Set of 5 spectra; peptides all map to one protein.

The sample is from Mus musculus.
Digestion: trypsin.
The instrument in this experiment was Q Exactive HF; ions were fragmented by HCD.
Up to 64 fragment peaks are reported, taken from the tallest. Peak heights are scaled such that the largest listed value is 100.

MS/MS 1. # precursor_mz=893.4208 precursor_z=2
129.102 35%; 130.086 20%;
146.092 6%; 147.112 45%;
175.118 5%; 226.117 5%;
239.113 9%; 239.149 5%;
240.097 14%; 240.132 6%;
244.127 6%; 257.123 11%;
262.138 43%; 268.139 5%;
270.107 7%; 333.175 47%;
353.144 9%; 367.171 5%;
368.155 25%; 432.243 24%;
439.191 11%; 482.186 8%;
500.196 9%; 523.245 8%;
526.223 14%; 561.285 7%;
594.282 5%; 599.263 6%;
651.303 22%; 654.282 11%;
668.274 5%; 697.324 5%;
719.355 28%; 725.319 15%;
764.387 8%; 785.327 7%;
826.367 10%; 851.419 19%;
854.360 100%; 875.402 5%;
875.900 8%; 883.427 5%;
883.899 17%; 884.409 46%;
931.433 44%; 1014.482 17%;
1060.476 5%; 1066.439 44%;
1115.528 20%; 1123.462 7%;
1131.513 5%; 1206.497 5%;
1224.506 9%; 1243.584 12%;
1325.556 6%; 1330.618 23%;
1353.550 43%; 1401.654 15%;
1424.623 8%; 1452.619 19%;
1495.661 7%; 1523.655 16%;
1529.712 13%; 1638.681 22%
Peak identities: 175.118 y(1), 523.245 y(5), 594.282 y(6), 651.303 y(7), 764.387 y(8), 851.419 y(9), 1014.482 y(10), 1115.528 y(11), 1243.584 y(12), 1330.618 y(13), 1401.654 y(14), 1529.712 y(15), 257.123 b(2), 239.113 b(2)-H2O, 240.097 b(2)-NH3, 367.171 b(3)-H2O, 368.155 b(3)-NH3, 439.191 b(4)-NH3, 526.223 b(5)-NH3, 654.282 b(6)-NH3, 884.409 parent-H2O 2+
Assignment: QQQASQTYSLGASSSSR - very high, 99%

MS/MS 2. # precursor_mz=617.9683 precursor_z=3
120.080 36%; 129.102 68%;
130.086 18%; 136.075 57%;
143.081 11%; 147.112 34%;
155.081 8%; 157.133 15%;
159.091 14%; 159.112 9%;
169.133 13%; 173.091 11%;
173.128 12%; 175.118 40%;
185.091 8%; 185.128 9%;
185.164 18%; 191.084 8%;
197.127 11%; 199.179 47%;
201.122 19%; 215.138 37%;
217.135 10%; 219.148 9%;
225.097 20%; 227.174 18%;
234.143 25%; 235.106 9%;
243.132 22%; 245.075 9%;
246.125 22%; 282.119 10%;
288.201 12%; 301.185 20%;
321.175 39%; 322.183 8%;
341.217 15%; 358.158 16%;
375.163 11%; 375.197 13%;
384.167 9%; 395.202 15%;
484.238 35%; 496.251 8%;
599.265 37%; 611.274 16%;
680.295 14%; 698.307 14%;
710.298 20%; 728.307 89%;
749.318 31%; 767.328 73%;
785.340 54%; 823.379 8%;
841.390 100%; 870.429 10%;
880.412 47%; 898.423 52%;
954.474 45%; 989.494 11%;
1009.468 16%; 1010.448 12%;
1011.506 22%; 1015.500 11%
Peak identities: 147.112 y(1), 234.143 y(2), 321.175 y(3), 484.238 y(4), 599.265 y(5), 728.307 y(6), 841.390 y(7), 954.474 y(8), 225.097 b(2), 282.119 b(3), 395.202 b(4), 496.251 b(5), 611.274 b(6), 698.307 b(7), 785.340 b(8), 898.423 b(9), 1011.506 b(10), 129.102 y(1)-H2O, 130.086 y(1)-NH3, 710.298 y(6)-H2O, 823.379 y(7)-H2O, 680.295 b(7)-H2O, 767.328 b(8)-H2O, 384.167 b(8)-H2O 2+, 880.412 b(9)-H2O, 870.429 a(9), 173.128 int SL-CO, 197.127 int LT-H2O, 199.179 int LL-CO, 201.122 int SL, 215.138 int LT, 227.174 int LL, 243.132 int LE, 245.075 int ED, 358.158 int LED, 136.075 immonium Y
Assignment: SHGLTDSSLLLEDYSSK - very high, 99%

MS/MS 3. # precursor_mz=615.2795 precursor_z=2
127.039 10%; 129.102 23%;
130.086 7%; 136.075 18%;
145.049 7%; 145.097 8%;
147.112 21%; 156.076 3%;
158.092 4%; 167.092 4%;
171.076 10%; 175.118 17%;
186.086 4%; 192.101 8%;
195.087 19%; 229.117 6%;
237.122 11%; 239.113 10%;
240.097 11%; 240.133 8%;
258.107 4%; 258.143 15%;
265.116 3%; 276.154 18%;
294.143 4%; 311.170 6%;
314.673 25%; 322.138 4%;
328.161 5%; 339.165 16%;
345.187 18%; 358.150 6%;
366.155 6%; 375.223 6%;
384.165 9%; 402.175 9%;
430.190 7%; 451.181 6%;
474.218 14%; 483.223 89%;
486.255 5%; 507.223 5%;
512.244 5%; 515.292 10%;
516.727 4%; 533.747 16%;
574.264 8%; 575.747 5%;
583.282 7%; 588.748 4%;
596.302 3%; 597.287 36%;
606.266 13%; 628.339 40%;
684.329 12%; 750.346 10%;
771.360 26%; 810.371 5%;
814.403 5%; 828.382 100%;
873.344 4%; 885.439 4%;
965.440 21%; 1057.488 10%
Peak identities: 175.118 y(1), 512.244 y(4), 583.282 y(5), 684.329 y(6), 771.360 y(7), 828.382 y(8), 965.440 y(9), 483.223 y(9) 2+, 533.747 y(10) 2+, 265.116 b(2), 402.175 b(3), 158.092 y(1)-NH3, 810.371 y(8)-H2O, 474.218 y(9)-H2O 2+, 384.165 b(3)-H2O, 237.122 a(2), 167.092 int HG-CO, 195.087 int HG, 239.113 int TH, 322.138 int AYS, 136.075 immonium Y
Assignment: YTHGSTAYSSR - very high, 99%

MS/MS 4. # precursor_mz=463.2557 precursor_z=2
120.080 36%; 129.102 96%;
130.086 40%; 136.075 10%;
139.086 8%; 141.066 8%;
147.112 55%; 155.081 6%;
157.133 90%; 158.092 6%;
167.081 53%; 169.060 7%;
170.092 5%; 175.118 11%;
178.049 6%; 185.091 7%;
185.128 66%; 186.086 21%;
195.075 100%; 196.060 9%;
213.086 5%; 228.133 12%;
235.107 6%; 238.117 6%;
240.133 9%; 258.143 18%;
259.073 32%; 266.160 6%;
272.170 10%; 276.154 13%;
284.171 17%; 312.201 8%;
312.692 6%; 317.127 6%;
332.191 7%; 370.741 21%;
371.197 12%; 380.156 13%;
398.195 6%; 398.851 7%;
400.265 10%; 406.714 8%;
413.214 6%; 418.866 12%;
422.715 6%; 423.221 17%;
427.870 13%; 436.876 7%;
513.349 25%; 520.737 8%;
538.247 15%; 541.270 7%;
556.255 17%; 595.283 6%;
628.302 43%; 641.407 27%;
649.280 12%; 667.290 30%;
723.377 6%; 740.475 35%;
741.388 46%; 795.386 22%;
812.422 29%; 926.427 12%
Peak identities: 147.112 y(1), 284.171 y(2), 413.214 y(3), 541.270 y(4), 628.302 y(5), 741.388 y(6), 371.197 y(6) 2+, 812.422 y(7), 406.714 y(7) 2+, 185.128 b(2), 129.102 y(1)-H2O, 130.086 y(1)-NH3, 266.160 y(2)-H2O, 723.377 y(6)-H2O, 157.133 a(2)
Assignment: LALSQEHK - very high, 99%

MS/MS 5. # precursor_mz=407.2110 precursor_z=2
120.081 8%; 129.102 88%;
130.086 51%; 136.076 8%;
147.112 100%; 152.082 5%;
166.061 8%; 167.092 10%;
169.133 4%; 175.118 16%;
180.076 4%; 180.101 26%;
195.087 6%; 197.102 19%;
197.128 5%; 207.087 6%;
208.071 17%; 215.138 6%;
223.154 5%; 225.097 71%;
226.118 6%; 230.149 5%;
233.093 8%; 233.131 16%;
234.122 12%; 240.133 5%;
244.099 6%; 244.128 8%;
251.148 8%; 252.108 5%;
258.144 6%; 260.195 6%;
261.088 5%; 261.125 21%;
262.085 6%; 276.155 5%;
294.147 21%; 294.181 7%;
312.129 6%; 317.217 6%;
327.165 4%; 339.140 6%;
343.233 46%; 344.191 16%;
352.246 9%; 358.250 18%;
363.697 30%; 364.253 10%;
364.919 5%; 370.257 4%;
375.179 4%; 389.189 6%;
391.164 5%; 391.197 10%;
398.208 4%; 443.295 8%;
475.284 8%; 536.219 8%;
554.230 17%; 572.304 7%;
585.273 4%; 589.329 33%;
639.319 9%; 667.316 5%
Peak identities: 147.112 y(1), 260.195 y(2), 317.217 y(3), 475.284 y(5), 589.329 y(6), 363.697 y(7) 2+, 225.097 b(2), 339.140 b(3), 554.230 b(6), 667.316 b(7), 129.102 y(1)-H2O, 130.086 y(1)-NH3, 572.304 y(6)-NH3, 207.087 b(2)-H2O, 536.219 b(6)-H2O, 197.102 a(2), 639.319 a(7), 398.208 parent-H2O 2+, 252.108 int HN
Assignment: SHNGTGIK - very high, 99%

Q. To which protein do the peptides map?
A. Myomesin-1 (Myom1, Q62234).